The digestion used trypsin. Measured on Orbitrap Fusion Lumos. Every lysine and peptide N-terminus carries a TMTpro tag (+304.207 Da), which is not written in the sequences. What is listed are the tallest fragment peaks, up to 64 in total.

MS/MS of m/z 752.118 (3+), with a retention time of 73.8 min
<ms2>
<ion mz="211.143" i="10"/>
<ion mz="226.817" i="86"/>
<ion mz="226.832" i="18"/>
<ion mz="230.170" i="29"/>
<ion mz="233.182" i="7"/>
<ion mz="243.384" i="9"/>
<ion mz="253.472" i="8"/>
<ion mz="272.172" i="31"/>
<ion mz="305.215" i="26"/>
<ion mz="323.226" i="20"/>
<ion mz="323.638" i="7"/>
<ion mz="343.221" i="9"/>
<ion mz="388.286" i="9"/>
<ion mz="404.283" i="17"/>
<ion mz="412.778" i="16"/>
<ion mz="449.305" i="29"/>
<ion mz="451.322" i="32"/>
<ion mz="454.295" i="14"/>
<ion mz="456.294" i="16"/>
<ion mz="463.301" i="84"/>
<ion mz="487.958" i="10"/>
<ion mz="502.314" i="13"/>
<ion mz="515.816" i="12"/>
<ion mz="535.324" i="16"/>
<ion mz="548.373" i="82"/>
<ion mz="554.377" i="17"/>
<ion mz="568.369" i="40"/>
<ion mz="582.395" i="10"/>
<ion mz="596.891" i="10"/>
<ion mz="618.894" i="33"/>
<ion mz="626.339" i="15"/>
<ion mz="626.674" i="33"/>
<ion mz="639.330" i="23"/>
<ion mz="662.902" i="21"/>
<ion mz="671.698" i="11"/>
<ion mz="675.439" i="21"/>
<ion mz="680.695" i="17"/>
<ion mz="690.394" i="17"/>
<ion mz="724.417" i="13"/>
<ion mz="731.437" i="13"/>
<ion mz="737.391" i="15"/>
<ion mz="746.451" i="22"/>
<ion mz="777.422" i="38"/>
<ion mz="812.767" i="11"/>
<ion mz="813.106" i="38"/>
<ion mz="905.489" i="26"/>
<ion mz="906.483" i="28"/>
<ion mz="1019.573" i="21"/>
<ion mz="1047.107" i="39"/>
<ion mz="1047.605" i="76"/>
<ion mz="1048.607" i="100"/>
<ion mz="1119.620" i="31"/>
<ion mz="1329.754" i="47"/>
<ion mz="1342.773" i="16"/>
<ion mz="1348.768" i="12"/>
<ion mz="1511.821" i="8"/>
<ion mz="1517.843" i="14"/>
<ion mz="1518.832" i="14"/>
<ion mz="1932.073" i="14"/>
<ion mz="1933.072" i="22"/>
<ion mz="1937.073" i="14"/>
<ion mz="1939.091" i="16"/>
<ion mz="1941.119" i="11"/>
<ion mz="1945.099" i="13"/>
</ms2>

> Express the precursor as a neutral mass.
The expression (m/z − 1.00728) × 3 evaluates to 2253.332 Da.

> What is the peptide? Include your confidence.
KSTPITLQSFSPALR
Estimated probability: 0.99

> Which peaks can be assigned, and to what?
305.215 tag ion | 412.778 b2++ | 454.295 b3-H2O++ | 456.294 y4 | 463.301 b3++ | 568.369 b5++ | 618.894 b6++ | 675.439 b7++ | 690.394 y6 | 746.451 p-NH3+++ | 777.422 y7 | 905.489 y8 | 1119.620 y10 | 1329.754 y12 | 1517.843 y14